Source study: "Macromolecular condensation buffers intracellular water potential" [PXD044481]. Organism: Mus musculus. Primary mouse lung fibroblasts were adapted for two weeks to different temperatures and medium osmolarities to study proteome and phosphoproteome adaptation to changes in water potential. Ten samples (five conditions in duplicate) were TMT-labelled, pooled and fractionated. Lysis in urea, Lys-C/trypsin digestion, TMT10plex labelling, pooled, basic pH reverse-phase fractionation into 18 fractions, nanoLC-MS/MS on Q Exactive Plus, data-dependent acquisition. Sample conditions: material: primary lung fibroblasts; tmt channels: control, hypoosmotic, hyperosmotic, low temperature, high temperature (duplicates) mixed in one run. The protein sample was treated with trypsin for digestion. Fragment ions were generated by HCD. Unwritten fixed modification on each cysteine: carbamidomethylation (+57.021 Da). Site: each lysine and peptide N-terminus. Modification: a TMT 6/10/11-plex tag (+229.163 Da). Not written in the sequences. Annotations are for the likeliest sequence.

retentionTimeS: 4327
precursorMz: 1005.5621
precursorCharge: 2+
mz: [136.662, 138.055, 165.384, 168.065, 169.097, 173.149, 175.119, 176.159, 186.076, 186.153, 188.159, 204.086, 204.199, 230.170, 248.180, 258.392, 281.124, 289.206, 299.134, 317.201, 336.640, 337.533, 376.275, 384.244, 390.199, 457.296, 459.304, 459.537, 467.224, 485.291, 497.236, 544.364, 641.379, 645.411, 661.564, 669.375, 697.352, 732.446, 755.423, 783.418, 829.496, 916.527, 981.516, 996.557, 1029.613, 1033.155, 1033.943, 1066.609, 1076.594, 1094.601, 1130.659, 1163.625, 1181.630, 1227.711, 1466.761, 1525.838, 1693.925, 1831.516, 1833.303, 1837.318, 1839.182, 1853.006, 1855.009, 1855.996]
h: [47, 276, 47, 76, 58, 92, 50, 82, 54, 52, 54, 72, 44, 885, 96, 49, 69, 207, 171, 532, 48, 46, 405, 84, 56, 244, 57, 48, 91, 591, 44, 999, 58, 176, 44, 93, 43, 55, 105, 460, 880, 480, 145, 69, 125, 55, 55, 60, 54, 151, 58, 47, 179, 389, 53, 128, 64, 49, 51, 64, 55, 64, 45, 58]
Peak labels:
376.275 y1 +K
544.364 y3 +PA
645.411 y4 +T
732.446 y5 +S
829.496 y6 +P
916.527 y7 +S
1029.613 y8 +L
1130.659 y9 +T
1227.711 y10 +P
1525.838 y13 +PSN
1693.925 y15 +PA
317.201 b1 +S
485.291 b3 +PA
669.375 b5 +PS
783.418 b6 +N
981.516 b8 +PT
1094.601 b9 +L
1181.630 b10 +S
1466.761 b13 +PST
1076.594 b9-H2O
1163.625 b10-H2O
289.206 a1
457.296 a3
641.379 a5
755.423 a6
1066.609 a9
996.557 parent-H2O²⁺
169.097 int. PA
281.124 int. PSN-H2O
299.134 int. PSN
467.224 int. PAPSN
497.236 int. PSNPT
230.170 whole tag
Best candidate: SPAPSNPTLSPSTPAK - 99%
Modifications: only the fixed ones; Chemical formula: C83[13C]8H150N20[15N]2O28; Calculated monoisotopic mass: 2009.1199 Da; Explained intensity: 80%; Protein match: Myb-binding protein 1A (Mybbp1a, Q7TPV4); Residues the ladder does not order: P2-A3, P4-S5, P14-A15